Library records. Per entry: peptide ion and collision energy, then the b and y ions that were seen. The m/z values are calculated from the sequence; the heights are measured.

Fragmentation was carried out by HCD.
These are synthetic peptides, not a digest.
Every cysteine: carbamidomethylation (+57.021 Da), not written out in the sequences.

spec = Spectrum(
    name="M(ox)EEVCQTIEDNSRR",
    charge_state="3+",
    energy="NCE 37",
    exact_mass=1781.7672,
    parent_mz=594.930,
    peaks={175.119: (59, "y1"), 266.651: (26, "y4(2+)"), 277.085: (29, "b2"), 324.165: (16, "y5(2+)"), 388.686: (6, "y6(2+)"), 406.128: (26, "b3"), 445.228: (16, "y7(2+)"), 495.752: (28, "y8(2+)"), 532.295: (30, "y4"), 559.781: (38, "y9(2+)"), 639.796: (100, "y10(2+)"), 647.322: (10, "y5"), 689.331: (92, "y11(2+)"), 753.852: (73, "y12(2+)"), 776.365: (12, "y6"), 818.373: (27, "y13(2+)"), 990.496: (8, "y8")}
)

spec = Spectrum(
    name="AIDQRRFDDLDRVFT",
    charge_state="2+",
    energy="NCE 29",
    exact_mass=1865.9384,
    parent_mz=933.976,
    peaks={501.759: (4, "b8(2+)"), 522.303: (66, "y4"), 559.273: (3, "b9(2+)"), 584.315: (8, "b5"), 637.330: (4, "y5"), 673.328: (12, "b11(2+)"), 720.373: (3, "y11(2+)"), 740.416: (4, "b6"), 750.414: (53, "y6"), 751.379: (17, "b12(2+)"), 784.402: (58, "y12(2+)"), 841.916: (3, "y13(2+)"), 865.441: (100, "y7"), 874.447: (19, "b14(2+)"), 887.485: (2, "b7"), 898.458: (11, "y14(2+)"), 980.468: (4, "y8"), 1002.512: (48, "b8"), 1117.538: (19, "b9"), 1127.537: (4, "y9"), 1345.650: (15, "b11")}
)

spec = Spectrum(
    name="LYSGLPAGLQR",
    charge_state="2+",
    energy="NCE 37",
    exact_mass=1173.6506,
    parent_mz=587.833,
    peaks={175.119: (10, "y1"), 277.155: (12, "b2"), 303.178: (3, "y2"), 321.190: (9, "y6(2+)"), 364.187: (2, "b3"), 377.732: (1, "y7(2+)"), 416.262: (1, "y3"), 421.208: (4, "b4"), 473.283: (7, "y4"), 534.292: (1, "b5"), 544.320: (6, "y5"), 641.373: (100, "y6"), 754.457: (4, "y7"), 811.478: (12, "y8"), 898.510: (49, "y9"), 1061.574: (5, "y10")}
)

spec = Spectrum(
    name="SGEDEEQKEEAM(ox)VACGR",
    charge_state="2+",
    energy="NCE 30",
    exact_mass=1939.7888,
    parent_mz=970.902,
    peaks={175.119: (8, "y1"), 232.140: (26, "y2"), 274.103: (7, "b3"), 389.130: (30, "b4"), 392.171: (37, "y3"), 463.208: (81, "y4"), 518.173: (21, "b5"), 562.277: (43, "y5"), 583.768: (6, "y10(2+)"), 647.216: (38, "b6"), 709.312: (20, "y6"), 712.319: (5, "y12(2+)"), 775.274: (31, "b7"), 776.840: (43, "y13(2+)"), 780.349: (43, "y7"), 834.354: (27, "y14(2+)"), 898.875: (6, "y15(2+)"), 903.369: (16, "b8"), 909.392: (70, "y8"), 927.386: (8, "y16(2+)"), 1032.412: (35, "b9"), 1038.434: (100, "y9"), 1161.454: (17, "b10"), 1166.529: (53, "y10"), 1232.491: (19, "b11"), 1294.588: (33, "y11"), 1423.630: (11, "y12")}
)

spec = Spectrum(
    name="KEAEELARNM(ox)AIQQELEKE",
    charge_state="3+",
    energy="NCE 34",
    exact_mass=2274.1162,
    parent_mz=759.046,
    peaks={148.060: (15, "y1"), 258.145: (27, "b2"), 276.155: (100, "y2"), 329.182: (9, "b3"), 388.195: (3, "y6(2+)"), 405.198: (20, "y3"), 458.225: (5, "b4"), 518.282: (13, "y4"), 594.788: (7, "b10(2+)"), 630.306: (23, "b11(2+)"), 647.325: (9, "y5"), 686.848: (20, "b12(2+)"), 750.877: (34, "b13(2+)"), 771.388: (5, "b7"), 775.383: (5, "y6"), 814.907: (10, "b14(2+)"), 844.935: (5, "y14(2+)"), 879.428: (17, "b15(2+)"), 903.442: (6, "y7"), 927.489: (6, "b8"), 935.970: (4, "b16(2+)"), 973.978: (5, "y16(2+)"), 1000.491: (8, "b17(2+)"), 1009.497: (13, "y17(2+)"), 1016.526: (4, "y8"), 1074.018: (7, "y18(2+)"), 1087.563: (5, "y9"), 1372.689: (6, "b12")}
)